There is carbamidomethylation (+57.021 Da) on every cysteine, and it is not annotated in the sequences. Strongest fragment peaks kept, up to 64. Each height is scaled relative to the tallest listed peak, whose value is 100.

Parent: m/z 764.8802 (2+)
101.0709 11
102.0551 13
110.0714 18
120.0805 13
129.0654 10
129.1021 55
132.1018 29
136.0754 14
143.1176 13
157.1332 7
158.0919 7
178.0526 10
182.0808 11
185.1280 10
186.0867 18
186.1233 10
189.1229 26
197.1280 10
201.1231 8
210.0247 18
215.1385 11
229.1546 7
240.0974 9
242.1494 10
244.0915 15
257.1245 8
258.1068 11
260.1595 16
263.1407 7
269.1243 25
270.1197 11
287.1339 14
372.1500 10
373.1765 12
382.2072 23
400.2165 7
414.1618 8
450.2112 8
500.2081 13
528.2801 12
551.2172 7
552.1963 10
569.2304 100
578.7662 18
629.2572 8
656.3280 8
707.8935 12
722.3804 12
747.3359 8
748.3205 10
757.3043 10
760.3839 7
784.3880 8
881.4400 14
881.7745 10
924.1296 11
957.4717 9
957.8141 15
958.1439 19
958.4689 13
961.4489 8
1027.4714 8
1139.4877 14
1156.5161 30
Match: NATIQQQDQELAGL, 0.99
Modified residues: none | Chemical formula: C63H105N19O25 | Error: -4.6 ppm | Bond coverage: 11 of 13 | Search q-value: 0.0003 | Precursor neutral mass: 1527.746 Da | Order taken from the database: N1-A2, D8-Q9
Assigned peaks:
101.0709 11 imm(Q)
102.0551 13 imm(E)
110.0714 18 ?
120.0805 13 ?
129.0654 10 ?
129.1021 55 ?
132.1018 29 y1
136.0754 14 ?
143.1176 13 ?
157.1332 7 ?
158.0919 7 a2
178.0526 10 ?
182.0808 11 ?
185.1280 10 ?
186.0867 18 b2
186.1233 10 ?
189.1229 26 y2
197.1280 10 ?
201.1231 8 ?
210.0247 18 ?
215.1385 11 ?
229.1546 7 ?
240.0974 9 ?
242.1494 10 y3-18
244.0915 15 ?
257.1245 8 ?
258.1068 11 ?
260.1595 16 y3
263.1407 7 ?
269.1243 25 b3-18
270.1197 11 ?
287.1339 14 b3
372.1500 10 internal QQD
373.1765 12 ?
382.2072 23 b4-18
400.2165 7 b4
414.1618 8 ?
450.2112 8 ?
500.2081 13 internal QQQD
528.2801 12 b5
551.2172 7 ?
552.1963 10 ?
569.2304 100 ?
578.7662 18 ?
629.2572 8 ?
656.3280 8 b6
707.8935 12 ?
722.3804 12 ?
747.3359 8 ?
748.3205 10 ?
757.3043 10 ?
760.3839 7 ?
784.3880 8 b7
881.4400 14 ?
881.7745 10 ?
924.1296 11 ?
957.4717 9 ?
957.8141 15 ?
958.1439 19 ?
958.4689 13 ?
961.4489 8 ?
1027.4714 8 b9
1139.4877 14 b10-17
1156.5161 30 b10

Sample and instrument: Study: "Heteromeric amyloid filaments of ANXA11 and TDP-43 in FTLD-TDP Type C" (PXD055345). Derived from Homo sapiens. The sample: material: prefrontal cortex, sarkosyl-insoluble filament extract; clinical group: FTLD-TDP type C; extract: sarkosyl-insoluble, chymotrypsin digest; fraction: 1. Protein cleavage by chymotrypsin. Recorded with HCD fragmentation (instrument: Q Exactive Plus).